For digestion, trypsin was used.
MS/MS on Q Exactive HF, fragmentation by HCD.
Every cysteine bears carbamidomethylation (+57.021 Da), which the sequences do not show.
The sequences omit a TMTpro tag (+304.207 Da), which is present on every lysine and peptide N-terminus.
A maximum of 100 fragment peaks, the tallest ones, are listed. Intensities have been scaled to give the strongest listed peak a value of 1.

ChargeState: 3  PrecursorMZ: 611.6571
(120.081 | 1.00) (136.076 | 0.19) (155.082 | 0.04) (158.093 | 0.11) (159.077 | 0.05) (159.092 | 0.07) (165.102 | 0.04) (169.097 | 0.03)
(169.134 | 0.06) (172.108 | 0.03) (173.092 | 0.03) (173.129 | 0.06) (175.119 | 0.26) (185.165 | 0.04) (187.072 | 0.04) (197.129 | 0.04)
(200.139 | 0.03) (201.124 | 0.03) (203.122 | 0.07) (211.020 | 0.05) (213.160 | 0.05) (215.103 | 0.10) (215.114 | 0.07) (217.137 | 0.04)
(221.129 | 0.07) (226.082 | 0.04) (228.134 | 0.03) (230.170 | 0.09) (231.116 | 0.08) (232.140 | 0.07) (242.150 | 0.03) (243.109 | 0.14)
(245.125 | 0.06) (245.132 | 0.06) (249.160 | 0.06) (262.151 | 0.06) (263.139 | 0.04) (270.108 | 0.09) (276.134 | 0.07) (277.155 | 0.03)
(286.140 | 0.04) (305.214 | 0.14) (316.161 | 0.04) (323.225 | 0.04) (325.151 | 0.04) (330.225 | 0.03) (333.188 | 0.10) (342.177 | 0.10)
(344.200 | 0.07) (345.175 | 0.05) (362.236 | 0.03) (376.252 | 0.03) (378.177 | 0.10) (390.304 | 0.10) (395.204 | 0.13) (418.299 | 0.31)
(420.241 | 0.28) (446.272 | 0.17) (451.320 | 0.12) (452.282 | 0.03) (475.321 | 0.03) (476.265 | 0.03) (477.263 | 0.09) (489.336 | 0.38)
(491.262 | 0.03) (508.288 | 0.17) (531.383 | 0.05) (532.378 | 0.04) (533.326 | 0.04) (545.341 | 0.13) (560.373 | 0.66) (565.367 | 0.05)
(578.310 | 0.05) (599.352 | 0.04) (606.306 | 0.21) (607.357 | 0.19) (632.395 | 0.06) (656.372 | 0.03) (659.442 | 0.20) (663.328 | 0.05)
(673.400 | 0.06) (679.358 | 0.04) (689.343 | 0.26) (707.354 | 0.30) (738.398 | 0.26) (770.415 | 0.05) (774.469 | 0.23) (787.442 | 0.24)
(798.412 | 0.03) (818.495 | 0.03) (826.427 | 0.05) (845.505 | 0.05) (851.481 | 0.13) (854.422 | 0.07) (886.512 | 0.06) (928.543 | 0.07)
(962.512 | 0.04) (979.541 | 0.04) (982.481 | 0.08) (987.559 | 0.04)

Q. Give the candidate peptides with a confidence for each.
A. N[+0.9840]GETFQLMVLYGR [99%]

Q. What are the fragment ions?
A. 175.119: y1, 232.140: y2, 395.204: y3, 508.288: y4, 607.357: y5, 738.398: y6, 851.481: y7, 979.541: y8, 420.241: b1, 477.263: b2, 606.306: b3, 707.354: b4, 854.422: b5, 982.481: b6, 158.093: y1-NH3, 215.114: y2-NH3, 378.177: y3-NH3, 491.262: y4-NH3, 962.512: y8-NH3, 689.343: b4-H2O, 578.310: a3, 679.358: a4, 826.427: a5, 159.077: int. GE-CO, 185.165: int. VL-CO, 187.072: int. GE, 203.122: int. MV-CO, 213.160: int. VL, 217.137: int. LM-CO, 231.116: int. MV, 242.150: int. QL, 245.132: int. LM, 249.160: int. LY-CO, 276.134: int. FQ, 277.155: int. LY, 344.200: int. LMV, 120.081: Imm-F, 136.076: Imm-Y, 305.214: tag ion

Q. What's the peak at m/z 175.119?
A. Identity of m/z 175.119: y1 - the last residue (R), charge 1+.

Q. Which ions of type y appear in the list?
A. y1, y2, y3, y4, y5, y6, y7 and y8.

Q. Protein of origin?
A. Major urinary protein (P02761), residues 129 to 141 (shared; other genes: 1).

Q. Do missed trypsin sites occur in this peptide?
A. None.